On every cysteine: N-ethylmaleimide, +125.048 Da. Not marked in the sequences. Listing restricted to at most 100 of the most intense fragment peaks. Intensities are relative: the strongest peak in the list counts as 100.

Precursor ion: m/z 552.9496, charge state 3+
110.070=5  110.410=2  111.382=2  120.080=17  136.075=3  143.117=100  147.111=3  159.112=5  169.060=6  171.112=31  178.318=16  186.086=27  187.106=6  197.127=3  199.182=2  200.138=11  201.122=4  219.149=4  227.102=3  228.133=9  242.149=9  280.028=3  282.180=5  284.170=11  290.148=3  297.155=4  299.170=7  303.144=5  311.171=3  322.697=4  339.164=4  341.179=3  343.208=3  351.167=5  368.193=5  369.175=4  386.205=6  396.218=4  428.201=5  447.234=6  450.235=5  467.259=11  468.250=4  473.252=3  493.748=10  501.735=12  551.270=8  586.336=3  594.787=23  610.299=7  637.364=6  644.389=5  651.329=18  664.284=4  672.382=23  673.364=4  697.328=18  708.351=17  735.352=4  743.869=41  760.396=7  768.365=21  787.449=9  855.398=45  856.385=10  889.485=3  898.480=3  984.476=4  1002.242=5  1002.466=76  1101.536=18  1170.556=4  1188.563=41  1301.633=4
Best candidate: GLANLSVFSASYYHK
ID confidence: 99%
Close rivals: none
Formula: C77H113N19O22
Calculated monoisotopic mass: 1655.8308 Da
Backbone bonds with an ion: 13 of 14
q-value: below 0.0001
Precursor neutral mass: 1655.827 Da
Specificity: one end was not made by the enzyme
Stretches of unproven order: G1-L2
Explained peaks:
143.12  a(2)
1002.47  y(8)
855.40  y(7)
1188.56  y(10)
743.87  y(13)^2
171.11  b(2)
186.09  internal AN
594.79  y(10)^2
768.37  y(6)
697.33  y(5)
651.33  y(11)^2
1101.54  y(9)
120.08  imm(F)
708.35  y(12)^2
501.74  y(8)^2
200.14  internal NL-CO
284.17  y(2)
242.15  b(3)
228.13  internal NL
551.27  y(9)^2
610.30  y(4)
299.17  internal LAN
447.23  y(3)
637.36  b(7)-H2O
386.21  internal ANLS
187.11  internal SV
159.11  internal SV-CO
428.20  y(7)^2
110.07  imm(H)
735.35  y(13)-NH3^2
201.12  internal LS
339.16  b(4)-NH3
1170.56  y(10)-H2O
889.49  b(9)
147.11  y(1)
136.08  imm(Y)

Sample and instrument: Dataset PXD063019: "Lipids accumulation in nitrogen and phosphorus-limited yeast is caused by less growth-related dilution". Organisms in this study: Yarrowia lipolytica and Rhodotorula toruloides. Conditions of this sample: strain: IFO0880; material: cells; method: label-free data-dependent acquisition, Orbitrap Fusion Lumos. The peptides come from proteins digested with trypsin. Tandem mass spectra were obtained by HCD.